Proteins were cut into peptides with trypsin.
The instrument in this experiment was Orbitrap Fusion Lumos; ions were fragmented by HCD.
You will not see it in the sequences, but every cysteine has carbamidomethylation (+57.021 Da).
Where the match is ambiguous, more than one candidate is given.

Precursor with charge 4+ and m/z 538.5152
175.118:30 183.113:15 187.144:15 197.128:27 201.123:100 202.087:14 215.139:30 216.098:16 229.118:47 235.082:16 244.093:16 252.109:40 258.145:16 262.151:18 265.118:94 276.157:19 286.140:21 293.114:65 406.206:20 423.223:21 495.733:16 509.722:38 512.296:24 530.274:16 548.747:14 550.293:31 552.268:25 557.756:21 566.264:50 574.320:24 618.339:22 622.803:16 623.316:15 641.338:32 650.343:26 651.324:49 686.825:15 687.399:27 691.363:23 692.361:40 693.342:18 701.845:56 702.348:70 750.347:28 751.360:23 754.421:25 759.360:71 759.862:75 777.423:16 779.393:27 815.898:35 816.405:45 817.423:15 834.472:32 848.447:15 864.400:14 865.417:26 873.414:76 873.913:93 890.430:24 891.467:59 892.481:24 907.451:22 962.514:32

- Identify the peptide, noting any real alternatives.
  NHEQDKEHLIQELNFEK
Estimated confidence: highly likely, 90%
Alternative assignments: none

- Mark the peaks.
  235.082 b2-NH3, 252.109 b2, 258.145 y2-H2O, 276.157 y2, 423.223 y3, 509.722 b8++, 557.756 b9-NH3++, 566.264 b9++, 622.803 b10++, 650.343 y5, 686.825 b11++, 691.363 y11-H2O++, 751.360 b12++, 779.393 y6, 890.430 y7-NH3, 907.451 y7